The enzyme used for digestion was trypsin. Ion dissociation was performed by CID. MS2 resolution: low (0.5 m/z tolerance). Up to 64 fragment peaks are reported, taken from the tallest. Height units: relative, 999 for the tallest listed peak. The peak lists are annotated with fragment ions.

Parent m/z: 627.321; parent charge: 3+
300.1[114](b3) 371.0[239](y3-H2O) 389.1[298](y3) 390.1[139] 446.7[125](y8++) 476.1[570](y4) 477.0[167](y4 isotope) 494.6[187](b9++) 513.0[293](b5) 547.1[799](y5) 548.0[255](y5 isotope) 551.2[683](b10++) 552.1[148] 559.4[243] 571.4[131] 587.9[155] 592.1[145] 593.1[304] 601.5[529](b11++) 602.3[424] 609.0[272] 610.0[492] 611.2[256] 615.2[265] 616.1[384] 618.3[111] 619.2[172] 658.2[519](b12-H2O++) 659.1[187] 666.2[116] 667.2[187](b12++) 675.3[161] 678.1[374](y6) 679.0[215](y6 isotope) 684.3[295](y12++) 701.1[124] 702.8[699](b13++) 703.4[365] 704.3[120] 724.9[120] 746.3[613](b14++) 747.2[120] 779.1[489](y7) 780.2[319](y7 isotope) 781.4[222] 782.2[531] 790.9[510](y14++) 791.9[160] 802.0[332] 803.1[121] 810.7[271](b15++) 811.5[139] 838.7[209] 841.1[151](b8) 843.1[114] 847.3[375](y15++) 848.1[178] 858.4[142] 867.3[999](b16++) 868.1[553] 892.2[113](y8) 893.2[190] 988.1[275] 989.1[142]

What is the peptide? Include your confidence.
DAINVEQAFLTMASEIK (prob. 99%)

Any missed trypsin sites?
Zero.

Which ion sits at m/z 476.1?
Ion: y4. m/z: 476.1. Corresponds to the last 4 residues (SEIK), charge 1+.

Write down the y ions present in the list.
y3, y4, y5, y6, y7, y8, y12, y14 and y15.

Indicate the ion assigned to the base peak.
m/z 867.3 is identified as b16++, representing the first 16 residues (DAINVEQAFLTMASEI), charge 2+.